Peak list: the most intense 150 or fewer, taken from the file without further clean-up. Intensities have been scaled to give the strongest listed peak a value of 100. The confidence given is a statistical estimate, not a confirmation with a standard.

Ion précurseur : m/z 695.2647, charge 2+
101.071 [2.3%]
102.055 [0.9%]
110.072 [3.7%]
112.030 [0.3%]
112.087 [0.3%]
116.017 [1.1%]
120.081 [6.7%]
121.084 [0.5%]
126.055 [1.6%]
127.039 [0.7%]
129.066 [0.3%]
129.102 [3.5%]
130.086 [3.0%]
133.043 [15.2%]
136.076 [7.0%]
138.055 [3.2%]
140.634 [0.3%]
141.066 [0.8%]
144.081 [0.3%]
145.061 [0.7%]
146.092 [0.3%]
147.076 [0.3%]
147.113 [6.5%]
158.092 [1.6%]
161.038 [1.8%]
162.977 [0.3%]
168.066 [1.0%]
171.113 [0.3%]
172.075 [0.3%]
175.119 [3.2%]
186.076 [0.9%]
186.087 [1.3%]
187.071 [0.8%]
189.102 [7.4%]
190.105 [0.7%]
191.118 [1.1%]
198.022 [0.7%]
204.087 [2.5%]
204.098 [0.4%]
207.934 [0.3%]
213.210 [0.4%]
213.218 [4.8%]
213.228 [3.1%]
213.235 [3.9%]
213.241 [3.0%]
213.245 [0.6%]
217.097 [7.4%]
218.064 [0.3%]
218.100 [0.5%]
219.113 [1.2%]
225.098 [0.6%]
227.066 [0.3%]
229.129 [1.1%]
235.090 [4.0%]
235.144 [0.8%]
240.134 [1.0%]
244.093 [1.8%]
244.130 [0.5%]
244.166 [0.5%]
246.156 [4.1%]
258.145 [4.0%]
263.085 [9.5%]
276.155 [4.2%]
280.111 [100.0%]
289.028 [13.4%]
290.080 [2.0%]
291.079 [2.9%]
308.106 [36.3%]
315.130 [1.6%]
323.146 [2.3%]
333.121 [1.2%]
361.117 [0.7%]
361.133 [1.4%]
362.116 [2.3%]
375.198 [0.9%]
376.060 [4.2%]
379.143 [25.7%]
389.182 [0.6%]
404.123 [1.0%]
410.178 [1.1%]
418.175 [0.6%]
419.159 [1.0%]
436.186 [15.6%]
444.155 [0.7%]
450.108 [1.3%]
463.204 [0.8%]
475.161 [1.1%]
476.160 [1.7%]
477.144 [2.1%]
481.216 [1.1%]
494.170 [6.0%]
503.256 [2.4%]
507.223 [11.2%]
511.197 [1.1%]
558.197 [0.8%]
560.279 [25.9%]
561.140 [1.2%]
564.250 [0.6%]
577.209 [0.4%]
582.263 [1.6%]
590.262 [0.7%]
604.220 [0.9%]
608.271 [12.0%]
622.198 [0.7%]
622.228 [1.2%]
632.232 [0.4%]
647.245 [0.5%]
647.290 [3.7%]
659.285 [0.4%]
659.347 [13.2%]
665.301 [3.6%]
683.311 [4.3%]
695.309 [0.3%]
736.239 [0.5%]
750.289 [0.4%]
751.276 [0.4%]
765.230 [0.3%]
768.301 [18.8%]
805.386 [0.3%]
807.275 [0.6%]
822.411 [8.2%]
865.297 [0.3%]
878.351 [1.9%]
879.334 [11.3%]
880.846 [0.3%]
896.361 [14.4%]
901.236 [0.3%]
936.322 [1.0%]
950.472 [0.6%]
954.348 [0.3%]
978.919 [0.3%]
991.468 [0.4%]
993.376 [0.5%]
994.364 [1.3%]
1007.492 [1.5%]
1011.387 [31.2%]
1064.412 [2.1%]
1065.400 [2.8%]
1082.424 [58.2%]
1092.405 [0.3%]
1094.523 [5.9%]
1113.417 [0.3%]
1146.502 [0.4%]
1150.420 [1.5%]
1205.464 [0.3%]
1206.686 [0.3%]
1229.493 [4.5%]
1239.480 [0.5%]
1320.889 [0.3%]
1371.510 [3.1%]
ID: C(cam)FADQC(cam)TAC(cam)EK (firm, 99%)
PTMs: carbamidomethylation on C1, carbamidomethylation on C6 and carbamidomethylation on C9 | Chemical formula: C54H84N16O21S3 | Monoisotopic mass: 1388.5159 Da | Cleavages seen: 10 of 10 | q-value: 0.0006 | Observed mass: 1388.515 Da | Residues whose order the peaks leave open: none
Peak annotations: [(101.071, "Imm-Q"), (102.055, "Imm-E"), (120.081, "Imm-F"), (121.084, "Imm-F isotope"), (129.102, "y1-H2O+"), (130.086, "y1-NH3+"), (133.043, "a1+"), (147.113, "y1+"), (187.071, "int(AD)"), (191.118, "int(FA-CO)"), (219.113, "int(FA)"), (244.093, "int(DQ)"), (258.145, "y2-H2O+"), (276.155, "y2+"), (280.111, "a2+"), (290.080, "int(C(cam)E)"), (308.106, "b2+"), (315.130, "int(ADQ)"), (333.121, "int(C(cam)TA)"), (361.117, "int(AC(cam)E)"), (361.133, "b3-H2O+"), (379.143, "b3+"), (404.123, "int(DQC(cam))"), (418.175, "y3-H2O+"), (419.159, "y3-NH3+"), (436.186, "y3+"), (475.161, "int(ADQC(cam))"), (476.160, "b4-H2O+"), (494.170, "b4+"), (507.223, "y4+"), (590.262, "y5-H2O+"), (604.220, "b5-H2O+"), (608.271, "y5+"), (622.228, "b5+"), (750.289, "y6-H2O+"), (751.276, "y6-NH3+"), (765.230, "b6-NH3+"), (768.301, "y6+"), (865.297, "b7-H2O+"), (878.351, "y7-H2O+"), (879.334, "y7-NH3+"), (896.361, "y7+"), (954.348, "b8+"), (993.376, "y8-H2O+"), (994.364, "y8-NH3+"), (1011.387, "y8+"), (1064.412, "y9-H2O+"), (1065.400, "y9-NH3+"), (1082.424, "y9+"), (1229.493, "y10+")]

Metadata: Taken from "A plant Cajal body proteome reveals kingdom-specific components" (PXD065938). Biological source: Nicotiana benthamiana. The study isolates plant Cajal bodies from Nicotiana benthamiana leaves by fluorescence-activated nuclei and particle sorting of coilin-GFP-labelled particles and profiles them by label-free proteomics against nuclear input and negative-control samples. TurboID proximity labelling with Cajal body proteins as baits, against free TurboID, complements the isolated proteome. The deposited runs are search-engine peak list partitions, each pooling spectra from all samples of one experiment. The sample: material: leaf; extract: streptavidin-enriched biotinylated proteins; treatment: biotin labelling; method: Q Exactive HF, top7; pooled peak list. Protease: trypsin. Fragment peaks have been charge-reduced to 1+ wherever their charge could be determined.